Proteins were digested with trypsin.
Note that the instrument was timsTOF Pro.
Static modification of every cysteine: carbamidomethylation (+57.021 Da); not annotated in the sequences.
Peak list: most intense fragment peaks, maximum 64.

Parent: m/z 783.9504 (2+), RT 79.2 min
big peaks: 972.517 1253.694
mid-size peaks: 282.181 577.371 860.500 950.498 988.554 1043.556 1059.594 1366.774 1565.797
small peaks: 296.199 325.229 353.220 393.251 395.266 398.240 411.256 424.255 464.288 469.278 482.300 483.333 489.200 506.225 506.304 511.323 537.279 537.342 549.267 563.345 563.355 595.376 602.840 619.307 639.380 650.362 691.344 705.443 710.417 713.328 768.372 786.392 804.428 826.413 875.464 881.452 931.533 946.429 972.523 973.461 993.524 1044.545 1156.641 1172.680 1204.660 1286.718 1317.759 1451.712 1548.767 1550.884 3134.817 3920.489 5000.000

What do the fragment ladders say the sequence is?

The precursor's neutral mass is 1565.886 Da, given m/z 783.9504 and charge 2+.

y series (read from the C-terminus; start 19.018, water plus a proton):
y? 549.267: +530.249 = residues left unassigned
y? 691.344: +142.077 = possibly A + A
y? 804.428: +113.084 = L/I
y? 875.464: +71.036 = A
y? 972.517: +97.053 = P
y? 1043.556: +71.039 = A
y? 1156.641: +113.085 = L/I
y? 1253.694: +97.053 = P
y? 1366.774: +113.080 = L/I
Taking the last y ion from MH+ leaves 200.12 = a mass that would fit L/I + S, or T + V

b ions in order from the N-terminus, measured from a proton (1.007):
b? 411.256: +410.249 = residues left unassigned
b? 595.376: +184.120 = a mass that would fit A + L/I

Partial sequence: [gap 200.12]LPLAPAL[gap 142.077][gap 530.249]. Read L as L or I.

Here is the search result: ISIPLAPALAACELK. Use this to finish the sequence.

200.12: IS, 200.116 by calculation
142.077: AA, 142.074 by calculation
530.249: C[+57.0215]ELK, 530.252 by calculation
Calculated mass 1565.885 Da; observed 1565.886 Da.

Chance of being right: 99%
Marked peaks: 282.181 internal PLA; 296.199 b3-18; 353.220 internal LAPA; 393.251 b4-18; 395.266 internal IPLA; 411.256 b4; 424.255 internal PALAA; 549.267 y4; 563.355 internal PLAPAL; 577.371 b6-18; 595.376 b6; 691.344 y6; 804.428 y7; 875.464 y8; 972.517 y9; 1043.556 y10; 1156.641 y11; 1253.694 y12; 1366.774 y13